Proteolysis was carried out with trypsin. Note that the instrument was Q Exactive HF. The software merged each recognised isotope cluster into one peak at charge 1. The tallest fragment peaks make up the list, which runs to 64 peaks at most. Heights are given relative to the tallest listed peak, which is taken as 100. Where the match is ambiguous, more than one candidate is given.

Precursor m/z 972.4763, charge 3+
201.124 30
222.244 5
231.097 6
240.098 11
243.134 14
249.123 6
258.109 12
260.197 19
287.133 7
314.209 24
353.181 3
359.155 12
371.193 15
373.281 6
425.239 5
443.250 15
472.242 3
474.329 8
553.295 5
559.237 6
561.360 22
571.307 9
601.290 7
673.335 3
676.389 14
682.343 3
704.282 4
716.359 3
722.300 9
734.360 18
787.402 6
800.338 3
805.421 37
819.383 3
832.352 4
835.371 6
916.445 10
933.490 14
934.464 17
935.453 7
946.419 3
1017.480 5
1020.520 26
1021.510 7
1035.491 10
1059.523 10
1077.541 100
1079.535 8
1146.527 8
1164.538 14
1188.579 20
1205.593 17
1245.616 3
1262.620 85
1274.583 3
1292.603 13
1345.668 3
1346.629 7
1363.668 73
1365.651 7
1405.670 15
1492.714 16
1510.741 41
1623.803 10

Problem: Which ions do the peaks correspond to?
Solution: b2 (201.124); int(ET) (231.097); int(EQ-H2O) (240.098); int(LE) (243.134); int(FT) (249.123); int(EQ) (258.109); y2 (260.197); int(TGQ) (287.133); b3 (314.209); int(LEQ-H2O) (353.181); int(TEQ) (359.155); int(LEQ) (371.193); y3 (373.281); b4-H2O (425.239); b4 (443.250); int(TEQL) (472.242); y4 (474.329); b5-H2O (553.295); y5 (561.360); b5 (571.307); y13-H2O^2 (673.335); y6 (676.389); y13^2 (682.343); b6-H2O (716.359); b7-H2O (787.402); b7 (805.421); b8-H2O (916.445); y8 (933.490); b8 (934.464); b9-H2O (1017.480); y9 (1020.520); b9 (1035.491); y10-H2O (1059.523); y10 (1077.541); b10-H2O (1146.527); b10 (1164.538); y11-NH3 (1188.579); y11 (1205.593); y12 (1262.620); b11-H2O (1274.583); b11 (1292.603); y13-H2O (1345.668); y13-NH3 (1346.629); y13 (1363.668); b12 (1405.670); y14-H2O (1492.714); y14 (1510.741); y15 (1623.803)

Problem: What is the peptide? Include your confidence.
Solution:
  SLLEQYAETEQLFTGQGSQEDSTILK (confidence 99%)